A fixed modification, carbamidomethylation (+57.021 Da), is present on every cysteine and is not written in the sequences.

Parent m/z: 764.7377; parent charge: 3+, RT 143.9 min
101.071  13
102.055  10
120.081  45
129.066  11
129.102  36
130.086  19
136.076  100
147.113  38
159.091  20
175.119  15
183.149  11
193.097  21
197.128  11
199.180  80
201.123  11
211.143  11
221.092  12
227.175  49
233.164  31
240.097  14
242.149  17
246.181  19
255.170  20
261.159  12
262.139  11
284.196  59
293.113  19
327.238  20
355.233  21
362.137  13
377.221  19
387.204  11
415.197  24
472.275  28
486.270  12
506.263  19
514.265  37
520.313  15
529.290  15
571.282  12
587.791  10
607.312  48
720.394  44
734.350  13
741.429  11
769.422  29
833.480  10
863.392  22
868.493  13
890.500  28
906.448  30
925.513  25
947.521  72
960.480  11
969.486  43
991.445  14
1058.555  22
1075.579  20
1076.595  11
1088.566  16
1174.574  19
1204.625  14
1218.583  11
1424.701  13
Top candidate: LIGAPPGYVGYEQGGLLTEMVK [secure]
Mods: none | Elemental formula: C105H166N24O31S | Matched intensity: 73% | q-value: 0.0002 | Order taken from the database: P5-Y8
Ion assignments: 101.071: imm Q | 102.055: imm E | 129.066: int(GA) | 129.102: y1-18 | 130.086: y1-17 | 136.076: imm Y | 147.113: y1 | 193.097: int(GY-28) | 199.180: a2 | 221.092: int(GY) | 227.175: b2 | 242.149: int(IGA) | 246.181: y2 | 284.196: b3 | 293.113: int(YE) | 327.238: a4 | 355.233: b4 | 362.137: int(TEM) | 377.221: y3 | 415.197: int(PPGY) | 506.263: y4 | 514.265: int(PPGYV) | 529.290: y10-18^2 | 571.282: int(PPGYVG) | 607.312: y5 | 720.394: y6 | 741.429: a8 | 769.422: b8 | 833.480: y7 | 868.493: b9 | 890.500: y8 | 925.513: b10 | 947.521: y9 | 960.480: y18-18^2 | 969.486: y18^2 | 1058.555: y10-17 | 1075.579: y10 | 1088.566: b11 | 1204.625: y11 | 1424.701: y13

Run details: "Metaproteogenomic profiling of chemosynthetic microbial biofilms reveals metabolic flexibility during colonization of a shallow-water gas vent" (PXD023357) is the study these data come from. Conditions of this sample: organism: microbial mat metagenome (Epsilon- and Gammaproteobacteria); material: filamentous microbial biofilm; setting: shallow-water marine gas vent, about 3 m depth; extract: total protein, Laemmli buffer and urea, in-gel trypsin digest; method: label-free nanoLC-MS/MS, C18, Q Exactive HF, data-dependent acquisition. The peptides result from digestion with trypsin.